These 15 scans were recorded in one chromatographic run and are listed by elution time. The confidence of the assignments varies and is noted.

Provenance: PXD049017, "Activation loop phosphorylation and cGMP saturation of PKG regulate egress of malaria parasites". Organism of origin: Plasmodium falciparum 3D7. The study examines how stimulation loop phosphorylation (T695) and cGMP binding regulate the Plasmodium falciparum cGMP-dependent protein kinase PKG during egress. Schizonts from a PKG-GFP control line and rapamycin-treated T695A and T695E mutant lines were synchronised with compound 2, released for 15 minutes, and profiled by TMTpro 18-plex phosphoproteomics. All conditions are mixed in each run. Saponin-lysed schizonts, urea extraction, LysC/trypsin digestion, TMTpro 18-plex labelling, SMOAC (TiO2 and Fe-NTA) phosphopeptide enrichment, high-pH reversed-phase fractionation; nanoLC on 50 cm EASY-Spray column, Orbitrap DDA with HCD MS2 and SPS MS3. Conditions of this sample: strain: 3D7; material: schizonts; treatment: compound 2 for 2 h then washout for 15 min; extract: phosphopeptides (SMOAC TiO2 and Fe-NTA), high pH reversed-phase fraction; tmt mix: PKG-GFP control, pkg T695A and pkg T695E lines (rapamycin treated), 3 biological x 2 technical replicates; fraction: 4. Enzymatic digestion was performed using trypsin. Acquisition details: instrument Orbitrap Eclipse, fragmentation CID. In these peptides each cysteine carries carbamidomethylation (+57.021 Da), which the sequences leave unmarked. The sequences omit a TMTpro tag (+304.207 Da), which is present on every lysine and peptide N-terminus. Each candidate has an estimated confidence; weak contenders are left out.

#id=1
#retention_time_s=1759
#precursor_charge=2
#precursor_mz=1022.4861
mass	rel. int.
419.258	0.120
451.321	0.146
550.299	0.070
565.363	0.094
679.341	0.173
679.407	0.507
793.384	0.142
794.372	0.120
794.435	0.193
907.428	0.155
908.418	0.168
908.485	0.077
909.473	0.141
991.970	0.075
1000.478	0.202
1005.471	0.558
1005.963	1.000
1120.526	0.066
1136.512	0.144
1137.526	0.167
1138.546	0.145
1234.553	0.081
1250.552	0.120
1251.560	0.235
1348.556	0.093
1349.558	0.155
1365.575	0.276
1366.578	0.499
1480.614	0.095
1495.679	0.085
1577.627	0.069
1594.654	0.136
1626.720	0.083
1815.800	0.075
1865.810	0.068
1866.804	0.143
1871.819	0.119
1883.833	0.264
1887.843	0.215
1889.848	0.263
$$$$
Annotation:
y3 679.41
b9 1365.58
y4 794.44
b3 679.34
b5 907.43
y1 451.32
b4 793.38
b8 1250.55
b1 419.26
y2 565.36
y5 908.49
b2 550.30
y7-17 1120.53
Candidate: NMENNNN[Deamidated]NDNNK - likely / NMENNNNN[Deamidated]DNNK - unlikely
The doubt is over which residue is modified.

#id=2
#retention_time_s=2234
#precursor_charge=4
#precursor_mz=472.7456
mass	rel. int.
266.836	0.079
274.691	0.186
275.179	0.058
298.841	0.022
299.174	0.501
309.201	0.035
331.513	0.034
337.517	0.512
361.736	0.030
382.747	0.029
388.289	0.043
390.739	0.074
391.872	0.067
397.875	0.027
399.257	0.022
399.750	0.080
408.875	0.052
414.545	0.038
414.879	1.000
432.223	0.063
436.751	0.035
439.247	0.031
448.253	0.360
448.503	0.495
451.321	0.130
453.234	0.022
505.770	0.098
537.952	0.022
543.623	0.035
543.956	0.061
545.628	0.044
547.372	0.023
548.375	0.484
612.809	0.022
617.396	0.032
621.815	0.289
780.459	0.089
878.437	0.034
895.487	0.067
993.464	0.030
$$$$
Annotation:
b5^3 337.52
b4^3 299.17
y2 548.38
b7-98^2 621.82
y2^2 274.69
y1 451.32
b5^2 505.77
y4-98 780.46
y5-98 895.49
b6^3 391.87
y3-98^2 309.20
y4 878.44
y3-98 617.40
y5 993.46
Candidate: RYRN[Deamidated]DYS[Phospho]PK - probable

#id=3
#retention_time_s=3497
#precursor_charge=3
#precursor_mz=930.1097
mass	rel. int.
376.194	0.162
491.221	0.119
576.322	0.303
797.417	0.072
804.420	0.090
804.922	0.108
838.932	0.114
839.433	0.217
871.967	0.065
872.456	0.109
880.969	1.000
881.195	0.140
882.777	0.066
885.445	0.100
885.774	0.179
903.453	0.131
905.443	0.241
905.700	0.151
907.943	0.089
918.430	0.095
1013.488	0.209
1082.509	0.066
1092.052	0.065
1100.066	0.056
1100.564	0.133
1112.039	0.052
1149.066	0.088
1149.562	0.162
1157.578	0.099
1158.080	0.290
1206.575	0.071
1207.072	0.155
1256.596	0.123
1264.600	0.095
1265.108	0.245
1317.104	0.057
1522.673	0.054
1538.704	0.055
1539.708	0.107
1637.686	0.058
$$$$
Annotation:
y7^2 576.32
b15-98^2 M+1 1158.08
y12-98^2 M+1 839.43
b6 1013.49
y3 376.19
b15^2 M+1 1207.07
b14-98^2 M+1 1100.56
y4 491.22
y12-98^2 838.93
y11^2 M+1 804.92
b11-98 M+1 1539.71
b15-98^2 1157.58
y11^2 804.42
b4 797.42
b15^2 1206.58
b7-98 1082.51
b14-98^2 1100.07
b11-98 1538.70
Candidate: YNTNTDS[Phospho]NNIDIKN[Deamidated]DNSR isolated at M+1 - probable

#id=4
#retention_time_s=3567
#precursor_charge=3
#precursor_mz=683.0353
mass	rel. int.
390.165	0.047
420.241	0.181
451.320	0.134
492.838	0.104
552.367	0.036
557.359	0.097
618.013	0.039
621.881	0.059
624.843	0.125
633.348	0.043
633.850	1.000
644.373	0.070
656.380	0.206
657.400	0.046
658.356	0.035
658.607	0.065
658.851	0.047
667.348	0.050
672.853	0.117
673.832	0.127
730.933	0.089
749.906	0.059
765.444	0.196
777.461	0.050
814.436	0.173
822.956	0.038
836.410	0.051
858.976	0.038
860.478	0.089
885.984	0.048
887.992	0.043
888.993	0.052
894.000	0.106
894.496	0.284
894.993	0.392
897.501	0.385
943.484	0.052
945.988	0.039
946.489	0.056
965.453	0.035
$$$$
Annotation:
y8-98^2 765.44
b1 420.24
y8^2 814.44
y1 451.32
y3^2 492.84
y4^2 557.36
y7^2 730.93
y5^2 621.88
b8-98^2 749.91
b5-98 836.41
y6^2 657.40
b6-98 965.45
Candidate: N[Deamidated]S[Phospho]FAEETKK - probable

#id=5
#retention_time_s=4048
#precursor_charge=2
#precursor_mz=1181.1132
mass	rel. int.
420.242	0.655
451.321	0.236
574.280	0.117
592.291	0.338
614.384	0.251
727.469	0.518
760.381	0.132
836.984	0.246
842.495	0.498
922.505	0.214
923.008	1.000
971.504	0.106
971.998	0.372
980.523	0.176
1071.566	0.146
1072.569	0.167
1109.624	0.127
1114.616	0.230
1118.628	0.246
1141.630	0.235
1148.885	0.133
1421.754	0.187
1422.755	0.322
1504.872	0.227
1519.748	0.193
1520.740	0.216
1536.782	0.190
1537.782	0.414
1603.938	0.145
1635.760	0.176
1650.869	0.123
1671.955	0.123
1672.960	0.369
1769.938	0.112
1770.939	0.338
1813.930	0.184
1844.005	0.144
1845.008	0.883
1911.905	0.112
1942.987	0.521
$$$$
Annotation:
b1 420.24
y3 727.47
y4 842.50
b3 592.29
b8-98 M+1 1422.76
y2 614.38
y1 451.32
y11-98^2 922.51
b9-98 1536.78
b8-98 1421.75
y6 M+1 1072.57
y6 1071.57
y11-98 1844.01
y9-98 1671.96
b3-18 574.28
y9 1769.94
y11^2 971.50
Candidate: N[Deamidated]GDS[Phospho]VKNDDIYK - probable

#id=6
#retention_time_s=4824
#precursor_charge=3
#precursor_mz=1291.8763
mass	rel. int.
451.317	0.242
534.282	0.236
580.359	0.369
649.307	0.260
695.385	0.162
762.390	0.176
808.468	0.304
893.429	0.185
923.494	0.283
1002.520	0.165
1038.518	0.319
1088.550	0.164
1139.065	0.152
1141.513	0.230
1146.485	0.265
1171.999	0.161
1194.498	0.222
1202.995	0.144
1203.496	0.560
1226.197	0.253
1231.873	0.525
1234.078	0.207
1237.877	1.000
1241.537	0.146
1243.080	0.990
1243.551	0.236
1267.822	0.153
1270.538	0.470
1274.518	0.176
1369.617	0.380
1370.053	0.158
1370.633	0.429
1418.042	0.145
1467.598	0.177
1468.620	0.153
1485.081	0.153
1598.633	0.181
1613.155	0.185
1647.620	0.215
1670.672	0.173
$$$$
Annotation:
b18^2 M+1 1203.50
y2 580.36
y6 1038.52
y4 808.47
y5 923.49
b3 649.31
y1 451.32
b2 534.28
b7 1141.51
b5 893.43
b4 762.39
y3 695.39
b18^2 1203.00
Candidate: NDDIMM[Oxidation]TPNNNHNNNTEDFS[Phospho]DDDLDEK isolated at M+2 - unlikely / NDDIMM[Oxidation]TPNNNHN[Deamidated]NNTEDFS[Phospho]DDDLDEK isolated at M+1 - unlikely / NDDIMM[Oxidation]TPNNN[Deamidated]HNNNTEDFS[Phospho]DDDLDEK isolated at M+1 - unlikely / NDDIMM[Oxidation]TPNNNHNNN[Deamidated]TEDFS[Phospho]DDDLDEK isolated at M+1 - unlikely
The extra dalton could be deamidation or an isotope peak.

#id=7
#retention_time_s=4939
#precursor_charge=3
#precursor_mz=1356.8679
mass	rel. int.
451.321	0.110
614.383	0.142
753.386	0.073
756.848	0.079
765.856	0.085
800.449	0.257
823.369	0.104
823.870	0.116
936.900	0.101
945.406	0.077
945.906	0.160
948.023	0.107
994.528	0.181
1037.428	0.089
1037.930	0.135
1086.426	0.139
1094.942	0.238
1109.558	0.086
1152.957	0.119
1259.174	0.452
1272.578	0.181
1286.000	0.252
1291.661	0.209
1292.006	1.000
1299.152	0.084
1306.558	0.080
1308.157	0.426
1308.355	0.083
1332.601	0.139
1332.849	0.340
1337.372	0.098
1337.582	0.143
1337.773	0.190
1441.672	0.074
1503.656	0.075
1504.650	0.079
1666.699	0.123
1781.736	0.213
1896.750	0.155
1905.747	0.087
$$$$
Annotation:
y4 800.45
y16-98^2 1094.94
b12 1781.74
y6 994.53
b8 1272.58
y13^2 M+1 945.91
y2 614.38
y15^2 1086.43
y15-98^2 M+1 1037.93
y11^2 M+1 823.87
y1 451.32
y11^2 823.37
y15-98^2 1037.43
y7 1109.56
y10^2 765.86
b10 M+1 1504.65
y10-18^2 756.85
y13^2 945.41
b10 1503.66
b4 753.39
Candidate: GNYNFNEECAYDDS[Phospho]DEDDEYEDGHGEYK isolated at M+1 - confident

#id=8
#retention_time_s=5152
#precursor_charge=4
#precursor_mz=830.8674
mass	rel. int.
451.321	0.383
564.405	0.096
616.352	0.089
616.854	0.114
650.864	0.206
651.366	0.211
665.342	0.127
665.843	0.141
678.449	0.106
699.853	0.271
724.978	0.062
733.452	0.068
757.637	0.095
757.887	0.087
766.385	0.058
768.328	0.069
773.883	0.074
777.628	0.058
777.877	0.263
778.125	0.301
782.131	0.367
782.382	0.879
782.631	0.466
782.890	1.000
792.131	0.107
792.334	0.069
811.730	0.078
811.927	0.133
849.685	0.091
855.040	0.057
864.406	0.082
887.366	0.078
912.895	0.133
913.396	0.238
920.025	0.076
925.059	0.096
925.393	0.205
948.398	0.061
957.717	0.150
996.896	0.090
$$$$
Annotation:
y1 451.32
b6-98^2 699.85
y12^2 M+1 913.40
b5^2 M+1 665.84
y12^2 912.90
b5^2 665.34
b5-98^2 M+1 616.85
y3 678.45
y2 564.41
b5-98^2 616.35
Candidate: S[Phospho]YKFDS[Phospho]PPHS[Phospho]CDEEDNIK - likely / SY[Phospho]KFDS[Phospho]PPHS[Phospho]CDEEDNIK - unlikely
The doubt is over which residue is modified.

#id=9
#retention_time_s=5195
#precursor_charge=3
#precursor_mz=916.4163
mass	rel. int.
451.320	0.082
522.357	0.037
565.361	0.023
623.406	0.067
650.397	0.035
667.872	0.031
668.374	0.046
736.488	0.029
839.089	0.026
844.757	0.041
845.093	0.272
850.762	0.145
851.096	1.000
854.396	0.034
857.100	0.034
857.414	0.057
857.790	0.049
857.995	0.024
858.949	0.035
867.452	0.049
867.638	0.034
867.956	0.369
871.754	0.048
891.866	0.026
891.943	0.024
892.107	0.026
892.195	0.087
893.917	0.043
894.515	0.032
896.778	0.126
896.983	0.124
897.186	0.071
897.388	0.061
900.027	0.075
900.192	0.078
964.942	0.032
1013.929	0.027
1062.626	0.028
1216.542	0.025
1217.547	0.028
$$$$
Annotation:
y1 451.32
y3 623.41
y10-98^2 M+1 668.37
y2 522.36
y10-98^2 667.87
y4 736.49
b8-98 M+1 1217.55
b8-98 1216.54
Candidate: EYYS[Phospho]NASDFSGTS[Phospho]HLTAK isolated at M+1 - unlikely / EYYS[Phospho]NASDFS[Phospho]GTSHLTAK isolated at M+1 - unlikely / EYYSNAS[Phospho]DFSGTS[Phospho]HLTAK isolated at M+1 - unlikely / EYYSNAS[Phospho]DFS[Phospho]GTSHLTAK isolated at M+1 - unlikely
The doubt is over which residue is modified.

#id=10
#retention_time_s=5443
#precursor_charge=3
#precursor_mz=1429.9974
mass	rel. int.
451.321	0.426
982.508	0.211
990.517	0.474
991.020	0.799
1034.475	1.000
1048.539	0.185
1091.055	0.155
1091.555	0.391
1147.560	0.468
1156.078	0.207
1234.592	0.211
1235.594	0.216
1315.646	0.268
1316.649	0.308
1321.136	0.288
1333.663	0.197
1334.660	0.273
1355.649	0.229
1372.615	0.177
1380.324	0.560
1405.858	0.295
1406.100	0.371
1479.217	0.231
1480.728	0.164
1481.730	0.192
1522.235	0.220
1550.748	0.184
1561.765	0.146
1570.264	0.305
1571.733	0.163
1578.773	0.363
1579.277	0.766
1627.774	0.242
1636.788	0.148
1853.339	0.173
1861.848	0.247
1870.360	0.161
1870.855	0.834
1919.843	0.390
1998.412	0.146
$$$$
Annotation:
b6 1034.48
y14^2 M+1 991.02
y25-98^2 M+1 1579.28
y14^2 990.52
b7 1147.56
y1 451.32
y16^2 1091.56
y25-98^2 1578.77
b9-17 1316.65
y20^2 1321.14
b9 M+1 1334.66
b9-18 1315.65
b29^2 1861.85
y25^2 1627.77
y21-98^2 1355.65
y24-98^2 1522.24
b8 M+1 1235.59
b8 1234.59
y17^2 1156.08
b9 1333.66
b10 M+1 1481.73
b10 1480.73
b30-98^2 1870.36
b12-98 1636.79
Candidate: EEQNNDLSVFS[Phospho]SNEESN[Deamidated]PNNNNSNYILRNDK - unlikely / EEQNNDLSVFS[Phospho]SN[Deamidated]EESNPNNNNSNYILRNDK - unlikely / EEQNNDLSVFSS[Phospho]NEESNPNNNNSNYILRNDK isolated at M+1 - unlikely / EEQNNDLSVFS[Phospho]SNEESNPNNNNSNYILRNDK isolated at M+1 - unlikely

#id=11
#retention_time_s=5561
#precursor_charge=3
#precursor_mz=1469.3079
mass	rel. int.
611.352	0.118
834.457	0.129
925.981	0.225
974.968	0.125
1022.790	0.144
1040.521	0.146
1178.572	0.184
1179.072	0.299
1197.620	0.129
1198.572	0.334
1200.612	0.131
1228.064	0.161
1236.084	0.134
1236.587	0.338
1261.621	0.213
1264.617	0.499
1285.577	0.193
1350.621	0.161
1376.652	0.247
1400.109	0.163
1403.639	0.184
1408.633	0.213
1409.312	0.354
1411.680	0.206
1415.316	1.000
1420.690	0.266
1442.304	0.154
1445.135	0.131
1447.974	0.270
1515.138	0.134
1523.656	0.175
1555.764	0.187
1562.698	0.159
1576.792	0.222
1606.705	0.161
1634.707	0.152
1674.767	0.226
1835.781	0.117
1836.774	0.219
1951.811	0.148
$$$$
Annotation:
b16-98^2 M+1 1236.59
b15-98^2 M+1 1179.07
y8 1376.65
b11-98^2 925.98
y12 M+1 1836.77
y7 1261.62
b15-98^2 1178.57
y10 1606.71
b18-98^2 1350.62
b6 1040.52
b16-98^2 1236.08
y7-64 1197.62
b11^2 974.97
y2 611.35
y12 1835.78
Candidate: ISYENEGHKS[Phospho]DNEFDDNDDDDNM[Oxidation]FEICK isolated at M+2 - likely / ISYENEGHKS[Phospho]DN[Deamidated]EFDDNDDDDNM[Oxidation]FEICK isolated at M+1 - unlikely
The extra dalton could be deamidation or an isotope peak.

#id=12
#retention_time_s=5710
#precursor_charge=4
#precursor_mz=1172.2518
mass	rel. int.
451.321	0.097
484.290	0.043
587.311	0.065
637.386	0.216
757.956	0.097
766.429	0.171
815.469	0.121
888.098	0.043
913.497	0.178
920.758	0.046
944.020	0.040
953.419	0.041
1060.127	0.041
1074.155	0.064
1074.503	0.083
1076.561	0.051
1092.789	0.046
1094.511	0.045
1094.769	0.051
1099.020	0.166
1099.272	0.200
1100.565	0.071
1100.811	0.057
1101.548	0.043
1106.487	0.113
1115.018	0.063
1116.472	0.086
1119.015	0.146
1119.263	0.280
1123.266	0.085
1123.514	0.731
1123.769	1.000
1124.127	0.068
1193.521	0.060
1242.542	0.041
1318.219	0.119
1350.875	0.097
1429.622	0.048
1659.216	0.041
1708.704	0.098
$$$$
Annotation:
y3 637.39
y5 913.50
y4 766.43
b6^2 815.47
y1 451.32
b5^2 757.96
b11-98^2 1100.57
y7^2 587.31
y6 1076.56
b3^2 484.29
b8^2 944.02
Candidate: DKDKDDEQS[Phospho]EDS[Phospho]NYDECEAS[Phospho]PYFEGEK - possible / DKDKDDEQS[Phospho]EDSNY[Phospho]DECEAS[Phospho]PYFEGEK - unlikely / DKDKDDEQS[Phospho]EDS[Phospho]NY[Phospho]DECEASPYFEGEK - unlikely / DKDKDDEQSEDS[Phospho]NY[Phospho]DECEAS[Phospho]PYFEGEK - unlikely
The doubt is over which residue is modified.

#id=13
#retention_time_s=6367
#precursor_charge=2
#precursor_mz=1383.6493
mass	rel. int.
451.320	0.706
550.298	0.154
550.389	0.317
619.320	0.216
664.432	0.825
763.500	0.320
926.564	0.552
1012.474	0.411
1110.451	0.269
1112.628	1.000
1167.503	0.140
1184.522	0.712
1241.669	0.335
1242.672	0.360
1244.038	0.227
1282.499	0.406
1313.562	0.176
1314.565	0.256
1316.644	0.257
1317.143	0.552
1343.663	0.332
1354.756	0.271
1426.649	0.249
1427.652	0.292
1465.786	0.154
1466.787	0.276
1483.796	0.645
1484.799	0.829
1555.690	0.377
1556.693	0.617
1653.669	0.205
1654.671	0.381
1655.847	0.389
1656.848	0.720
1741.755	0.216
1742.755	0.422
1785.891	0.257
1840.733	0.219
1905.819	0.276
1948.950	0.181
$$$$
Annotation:
y7 1112.63
y10 M+1 1484.80
y3 664.43
y12 M+1 1656.85
b8-98 1184.52
y1 451.32
y10 1483.80
b11-98 M+1 1556.69
y5 926.56
b13-98 M+1 1742.76
b6-98 1012.47
b8 1282.50
y12 1655.85
b11 M+1 1654.67
b11-98 1555.69
y8 M+1 1242.67
y8 1241.67
y4 763.50
y2 550.39
b10-98 M+1 1427.65
y10-18 M+1 1466.79
y9 1354.76
b6 1110.45
b9-98 M+1 1314.57
b10-98 1426.65
b13-98 1741.76
b3-98 619.32
b11 1653.67
b9-98 1313.56
y10-18 1465.79
b2 550.30
Candidate: NMS[Phospho]TYEGDELEGEYVNVK isolated at M+1 - likely / NMST[Phospho]YEGDELEGEYVNVK isolated at M+1 - unlikely
The doubt is over which residue is modified.

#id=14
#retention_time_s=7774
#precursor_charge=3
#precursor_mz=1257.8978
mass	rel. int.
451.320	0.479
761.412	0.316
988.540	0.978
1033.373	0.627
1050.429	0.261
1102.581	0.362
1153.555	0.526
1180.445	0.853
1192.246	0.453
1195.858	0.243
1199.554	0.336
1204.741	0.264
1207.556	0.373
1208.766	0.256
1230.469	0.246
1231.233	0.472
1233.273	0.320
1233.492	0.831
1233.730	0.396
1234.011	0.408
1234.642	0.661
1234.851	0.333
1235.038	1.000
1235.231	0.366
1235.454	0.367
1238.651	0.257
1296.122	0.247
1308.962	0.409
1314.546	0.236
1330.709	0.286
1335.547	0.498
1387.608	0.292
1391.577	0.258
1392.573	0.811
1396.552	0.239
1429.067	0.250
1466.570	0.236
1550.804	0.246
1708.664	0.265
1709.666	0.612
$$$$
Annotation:
b6 988.54
y9 1180.45
y8 1033.37
y14 M+1 1709.67
b7 1102.58
b4 761.41
y14 1708.66
y23^2 1391.58
Candidate: NINDNININNDNFEINEADVFDNS[Phospho]SNNFR isolated at M+2 - unlikely / NINDNININNDNFEINEADVFDNSS[Phospho]NNFR isolated at M+2 - unlikely / NINDNININ[Deamidated]NDNFEINEADVFDNS[Phospho]SNNFR isolated at M+1 - unlikely

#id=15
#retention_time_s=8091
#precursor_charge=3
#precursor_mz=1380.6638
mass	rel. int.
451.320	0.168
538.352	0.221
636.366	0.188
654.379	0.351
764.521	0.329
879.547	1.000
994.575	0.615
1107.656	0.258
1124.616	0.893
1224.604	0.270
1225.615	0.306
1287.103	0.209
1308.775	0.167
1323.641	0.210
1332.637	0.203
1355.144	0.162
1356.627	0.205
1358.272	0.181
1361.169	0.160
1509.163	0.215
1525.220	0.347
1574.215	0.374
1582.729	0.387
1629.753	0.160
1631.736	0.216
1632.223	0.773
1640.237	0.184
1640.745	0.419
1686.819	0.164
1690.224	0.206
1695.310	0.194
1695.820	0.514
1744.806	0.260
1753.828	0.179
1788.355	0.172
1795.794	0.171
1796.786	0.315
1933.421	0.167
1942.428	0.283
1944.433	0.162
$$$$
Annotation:
y5 879.55
y6 994.58
b3 654.38
y4 764.52
b13-98 M+1 1796.79
b8 M+1 1225.62
b8 1224.60
y7 1107.66
y2 538.35
b3-18 636.37
b13-98 1795.79
y1 451.32
Candidate: YSVPTQEDEEES[Phospho]DTRENYIYSILN[Deamidated]DIISK - probable